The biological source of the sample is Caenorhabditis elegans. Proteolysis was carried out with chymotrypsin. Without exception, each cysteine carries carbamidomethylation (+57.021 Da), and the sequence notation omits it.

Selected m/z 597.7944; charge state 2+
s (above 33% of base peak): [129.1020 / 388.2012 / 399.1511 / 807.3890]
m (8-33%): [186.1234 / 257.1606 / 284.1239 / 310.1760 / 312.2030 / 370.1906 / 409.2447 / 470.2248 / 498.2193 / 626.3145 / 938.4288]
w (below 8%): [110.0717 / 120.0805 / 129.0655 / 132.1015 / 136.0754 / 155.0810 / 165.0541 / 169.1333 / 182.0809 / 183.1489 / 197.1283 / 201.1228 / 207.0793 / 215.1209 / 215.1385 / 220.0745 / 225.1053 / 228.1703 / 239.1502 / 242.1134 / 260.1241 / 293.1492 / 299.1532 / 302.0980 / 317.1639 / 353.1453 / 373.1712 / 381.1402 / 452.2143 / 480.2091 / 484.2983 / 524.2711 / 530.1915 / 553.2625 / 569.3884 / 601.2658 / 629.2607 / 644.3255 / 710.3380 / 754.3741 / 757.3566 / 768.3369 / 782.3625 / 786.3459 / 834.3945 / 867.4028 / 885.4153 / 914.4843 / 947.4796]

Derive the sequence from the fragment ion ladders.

The precursor ion at m/z 597.7944 carries charge 2+, so its neutral mass is 1193.574 Da.

Starting from water plus a proton (19.018), the y series reads from the C-terminus:
y1 182.0809: +163.0631 = Y
y2 310.1760: +128.0951 = K
y3 409.2447: +99.0687 = V
y4 524.2711: +115.0264 = D
y? 710.3380: +186.0669 = possibly W, or A + D, or E + G (order not shown)
y? 807.3890: +97.0510 = P
y? 938.4288: +131.0398 = M
From the end of the y ladder to the whole peptide (MH+): 256.15 = possibly K + Q (order not shown)

From a start of one proton (1.007), the b ions read from the N-terminal end:
b? 129.0655: +128.0582 = possibly Q, or A + G (order not shown)
b? 257.1606: +128.0951 = K
b? 388.2012: +131.0406 = M
b? 786.3459: +398.1447 = an open gap
b? 885.4153: +99.0694 = V
From the end of the b ladder to the whole peptide (MH+, less water): 291.16 = possibly K + Y (order not shown)

Partial sequence: <128.0582>KMP<186.0669>DVKY.

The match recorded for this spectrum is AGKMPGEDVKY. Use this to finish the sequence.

AG accounts for the 128.0582 gap (calc. 128.059).
GE accounts for the 186.0669 gap (calc. 186.064).
Whole peptide: calculated 1193.575 Da, measured 1193.574.

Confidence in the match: 0.99
Peaks accounted for:
m/z 399.15: internal PGED
m/z 388.20: b(4)
m/z 807.39: y(7)
m/z 498.22: internal PGEDV
m/z 310.18: y(2)
m/z 626.31: internal PGEDVK
m/z 370.19: b(4)-18
m/z 257.16: b(3)
m/z 938.43: y(8)
m/z 284.12: internal PGE
m/z 409.24: y(3)
m/z 182.08: y(1)
m/z 786.35: b(8)
m/z 885.42: b(9)
m/z 302.10: internal GED
m/z 710.34: y(6)
m/z 136.08: Imm-Y
m/z 293.15: y(2)-17
m/z 239.15: b(3)-18
m/z 317.16: internal GKM
m/z 129.07: b(2)
m/z 524.27: y(4)
m/z 867.40: b(9)-18
m/z 768.34: b(8)-18